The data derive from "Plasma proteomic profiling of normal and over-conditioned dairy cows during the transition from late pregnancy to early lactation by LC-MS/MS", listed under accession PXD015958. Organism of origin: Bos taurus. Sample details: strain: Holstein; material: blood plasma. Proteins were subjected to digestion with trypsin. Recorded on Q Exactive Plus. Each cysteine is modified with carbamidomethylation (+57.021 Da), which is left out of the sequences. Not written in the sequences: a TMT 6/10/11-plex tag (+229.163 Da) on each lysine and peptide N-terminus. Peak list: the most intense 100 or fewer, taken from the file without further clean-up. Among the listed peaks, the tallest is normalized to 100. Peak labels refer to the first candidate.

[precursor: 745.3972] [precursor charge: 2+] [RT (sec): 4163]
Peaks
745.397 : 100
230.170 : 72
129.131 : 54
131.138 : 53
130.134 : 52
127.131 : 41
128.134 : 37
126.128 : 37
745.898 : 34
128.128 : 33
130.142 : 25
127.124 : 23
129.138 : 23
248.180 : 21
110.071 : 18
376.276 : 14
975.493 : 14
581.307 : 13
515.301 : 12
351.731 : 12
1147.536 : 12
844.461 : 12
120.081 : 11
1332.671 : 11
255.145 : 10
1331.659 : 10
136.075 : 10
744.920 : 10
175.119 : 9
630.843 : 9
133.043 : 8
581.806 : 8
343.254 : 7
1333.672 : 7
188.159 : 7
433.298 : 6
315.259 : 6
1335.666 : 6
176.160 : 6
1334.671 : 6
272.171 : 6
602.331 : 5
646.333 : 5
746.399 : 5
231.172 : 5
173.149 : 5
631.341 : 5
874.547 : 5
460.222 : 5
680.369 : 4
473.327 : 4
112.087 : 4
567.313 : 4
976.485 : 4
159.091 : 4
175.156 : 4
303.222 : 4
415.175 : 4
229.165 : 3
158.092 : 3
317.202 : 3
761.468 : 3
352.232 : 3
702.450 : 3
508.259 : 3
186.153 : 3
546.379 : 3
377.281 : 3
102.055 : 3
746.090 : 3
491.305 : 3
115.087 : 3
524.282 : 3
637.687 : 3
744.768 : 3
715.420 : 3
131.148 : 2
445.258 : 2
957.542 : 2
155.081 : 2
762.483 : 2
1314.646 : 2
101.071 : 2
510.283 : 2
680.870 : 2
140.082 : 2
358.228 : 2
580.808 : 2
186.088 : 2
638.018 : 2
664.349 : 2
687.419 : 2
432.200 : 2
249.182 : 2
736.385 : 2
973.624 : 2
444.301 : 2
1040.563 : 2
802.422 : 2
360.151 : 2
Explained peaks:
* 102.055 = imm E
* 112.087 = imm R-NH3
* 126.128 = reporter
* 127.124 = reporter
* 127.131 = reporter
* 128.128 = reporter
* 128.134 = reporter
* 129.131 = reporter
* 129.138 = reporter
* 130.134 = reporter
* 130.142 = reporter
* 131.138 = reporter
* 131.148 = reporter
* 133.043 = imm C(cam)
* 158.092 = y1-NH3
* 175.119 = y1
* 230.170 = tag ion
* 231.172 = tag ion isotope
* 255.145 = y2-NH3
* 272.171 = y2
* 315.259 = a1
* 343.254 = b1
* 415.175 = y3-NH3
* 432.200 = y3
* 515.301 = b3
* 602.331 = b4
* 646.333 = y5
* 687.419 = a5
* 715.420 = b5
* 736.385 = prec-H2O++
* 745.397 = prec++
* 745.898 = prec++ isotope
* 746.399 = prec++ 2nd isotope
* 844.461 = b6
* 957.542 = b7
* 975.493 = y8
* 1147.536 = y10
Putative IDs:
1) IGDSIELTCPR	confident
Elemental formula: C60[13C]4H109N16[15N]O21S; Error: -0.7 ppm; Matched intensity: 70%; From protein: Complement component C6 (C6, Q29RU4); Measured neutral mass: 1488.780 Da; Order not fixed by the main ion series: G2-D3